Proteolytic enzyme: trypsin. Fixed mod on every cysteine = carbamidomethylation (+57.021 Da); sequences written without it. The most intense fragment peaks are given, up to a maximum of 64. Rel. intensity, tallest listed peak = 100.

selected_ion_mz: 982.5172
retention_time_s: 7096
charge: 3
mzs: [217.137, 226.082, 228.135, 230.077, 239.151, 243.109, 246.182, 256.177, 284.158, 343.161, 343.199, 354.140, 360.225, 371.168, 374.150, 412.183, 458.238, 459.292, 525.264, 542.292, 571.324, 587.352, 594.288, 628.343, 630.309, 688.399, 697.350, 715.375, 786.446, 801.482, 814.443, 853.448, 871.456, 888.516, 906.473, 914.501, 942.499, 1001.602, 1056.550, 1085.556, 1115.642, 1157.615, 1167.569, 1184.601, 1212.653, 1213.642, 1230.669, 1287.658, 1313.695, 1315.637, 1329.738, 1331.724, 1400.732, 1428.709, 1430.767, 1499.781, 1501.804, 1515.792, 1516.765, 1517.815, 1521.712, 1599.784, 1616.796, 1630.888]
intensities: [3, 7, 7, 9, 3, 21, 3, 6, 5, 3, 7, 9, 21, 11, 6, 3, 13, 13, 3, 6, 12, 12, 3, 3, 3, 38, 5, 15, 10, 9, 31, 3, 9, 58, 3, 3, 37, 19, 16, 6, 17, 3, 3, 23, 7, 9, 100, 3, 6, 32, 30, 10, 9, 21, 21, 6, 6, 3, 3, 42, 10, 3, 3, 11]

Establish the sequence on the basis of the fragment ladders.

The neutral mass is 2944.530 Da for the 3+ precursor at m/z 982.5172.

y ladder as read from the C-terminus, with water plus a proton (19.018) as the base:
y2 246.182: +227.164 = a gap (could be K + V, in either order)
y3 360.225: +114.043 = N
y4 459.292: +99.067 = V
y5 587.352: +128.060 = Q
y6 688.399: +101.047 = T
y7 801.482: +113.083 = L/I
y8 888.516: +87.034 = S
y9 1001.602: +113.086 = L/I
y10 1115.642: +114.040 = N
y11 1230.669: +115.027 = maybe D
y12 1329.738: +99.069 = V
y14 1517.815: +188.077 = a gap (could be G + M, or S + T, in either order)
y15 1630.888: +113.073 = L/I
From the final y ion to the full peptide (MH+): 1314.65 = an open gap

The b ions, taken from the N-terminus, build up from a proton (1.007):
b2 256.177: +255.170 = a gap (could be R + V, in either order)
b4 458.238: +202.061 = a gap (could be A + M, or D + S, in either order)
b5 571.324: +113.086 = L/I
b6 628.343: +57.019 = G
b7 715.375: +87.032 = S
b8 814.443: +99.068 = V
b9 942.499: +128.056 = Q
b10 1056.550: +114.051 = N
b11 1184.601: +128.051 = Q
b12 1315.637: +131.036 = M
b ion 1616.796: +301.159 = an open gap

Reading, N- to C-terminus: <gap 255.170><gap 202.061>LGSVQNQML<gap 188.077>V<gap 115.027>NLSLTQVN<gap 227.164> (unresolved stretches are given as masses). Leu and Ile weigh the same, so both are written L.

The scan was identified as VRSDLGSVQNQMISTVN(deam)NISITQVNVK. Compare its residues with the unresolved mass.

- VR: calculated 255.170, observed 255.170
- SD: calculated 202.059, observed 202.061
- ST: calculated 188.080, observed 188.077
- N(deam): calculated 115.027, observed 115.027
- VK: calculated 227.163, observed 227.164
The whole peptide comes to 2944.529 Da, against 2944.530 measured.

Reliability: high
Fragment ions: y2 +VK (246.182) | y3 +N (360.225) | y4 +V (459.292) | y5 +Q (587.352) | y6 +T (688.399) | y7 +I (801.482) | y8 +S (888.516) | y9 +I (1001.602) | y10 +N (1115.642) | y11 +N(deam) (1230.669) | y12 +V (1329.738) | y14 +ST (1517.815) | y15 +I (1630.888) | b2 +VR (256.177) | b4 +SD (458.238) | b5 +L (571.324) | b6 +G (628.343) | b7 +S (715.375) | b8 +V (814.443) | b9 +Q (942.499) | b10 +N (1056.550) | b11 +Q (1184.601) | b12 +M (1315.637) | b15 +IST (1616.796) | y3-NH3 (343.199) | y11-H2O (1212.653) | y11-NH3 (1213.642) | b2-NH3 (239.151) | b11-NH3 (1167.569) | b15-NH3 (1599.784) | a8 (786.446) | a9 (914.501) | VQ internal (228.135) | N(deam)N internal (230.077) | QN internal (243.109) | N(deam)NI internal (343.161) | QNQ internal (371.168) | NQM internal (374.150)